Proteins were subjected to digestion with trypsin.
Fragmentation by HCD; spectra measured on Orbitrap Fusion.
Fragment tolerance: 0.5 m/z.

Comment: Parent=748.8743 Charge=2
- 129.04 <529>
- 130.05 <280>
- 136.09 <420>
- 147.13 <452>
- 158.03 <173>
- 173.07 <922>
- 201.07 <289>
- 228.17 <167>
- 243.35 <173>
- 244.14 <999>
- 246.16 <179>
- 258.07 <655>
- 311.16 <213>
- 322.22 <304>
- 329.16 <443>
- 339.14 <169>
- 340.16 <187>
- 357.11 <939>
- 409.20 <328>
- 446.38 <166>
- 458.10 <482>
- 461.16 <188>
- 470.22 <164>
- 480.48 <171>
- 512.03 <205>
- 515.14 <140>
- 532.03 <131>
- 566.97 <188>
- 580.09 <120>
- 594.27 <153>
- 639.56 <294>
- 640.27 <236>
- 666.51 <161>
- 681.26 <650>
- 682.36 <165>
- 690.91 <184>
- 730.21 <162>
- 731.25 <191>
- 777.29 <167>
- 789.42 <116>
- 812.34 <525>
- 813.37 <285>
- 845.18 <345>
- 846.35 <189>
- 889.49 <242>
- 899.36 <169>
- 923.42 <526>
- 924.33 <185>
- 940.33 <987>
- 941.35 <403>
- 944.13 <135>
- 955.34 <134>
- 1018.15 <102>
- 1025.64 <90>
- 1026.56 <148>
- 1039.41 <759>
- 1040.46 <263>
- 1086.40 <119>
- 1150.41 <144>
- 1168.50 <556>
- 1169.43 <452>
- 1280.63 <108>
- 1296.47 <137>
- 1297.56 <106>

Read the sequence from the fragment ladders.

Precursor (2+) at m/z 748.8743: neutral mass 1495.734 Da.

y ions read from the C-terminal end; the starting point is water plus a proton (19.018):
y1 147.13: +128.11 = K/Q
y2 246.16: +99.03 = V
y3 409.20: +163.04 = Y
y5 594.27: +185.07 = tentatively A + N, or G + K/Q, order unknown
y6 681.26: +86.99 = S
y7 812.34: +131.08 = M
y8 940.33: +127.99 = K/Q
y9 1039.41: +99.08 = V
y10 1168.50: +129.09 = E
y11 1296.47: +127.97 = K/Q
Beyond the last y ion, up to the whole peptide (MH+): 200.27 = tentatively A + E, or C + P, or L/I + S, or T + V, order unknown

Series: b; read from: N-terminus; start: a proton (1.007):
b2 201.07: +200.06 = tentatively A + E, or C + P, or L/I + S, or T + V, order unknown
b3 329.16: +128.09 = K/Q
b4 458.10: +128.94 = E

Partial sequence: <gap 200.06>(K/Q)EV(K/Q)MS<gap 185.07>YV(K/Q).

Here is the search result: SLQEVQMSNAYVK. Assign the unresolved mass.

200.06 Da is SL, whose residues add up to 200.116.
185.07 Da is NA, whose residues add up to 185.080.
Total: 1495.734 Da calculated, 1495.734 Da from the precursor.

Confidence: firm
Interpreted peaks: 940.33 -> y8; 173.07 -> a2; 1039.41 -> y9; 681.26 -> y6; 1168.50 -> y10; 129.04 -> y1-H2O; 923.42 -> y8-NH3; 812.34 -> y7; 458.10 -> b4; 1169.43 -> y10 iso1; 147.13 -> y1; 329.16 -> b3; 136.09 -> immonium Y; 941.35 -> y8 iso1; 409.20 -> y3; 201.07 -> b2; 813.37 -> y7 iso1; 1040.46 -> y9 iso1; 311.16 -> b3-H2O; 924.33 -> y8-NH3 iso1; 246.16 -> y2; 228.17 -> y2-H2O; 682.36 -> y6 iso1; 594.27 -> y5; 1296.47 -> y11; 1297.56 -> y11 iso1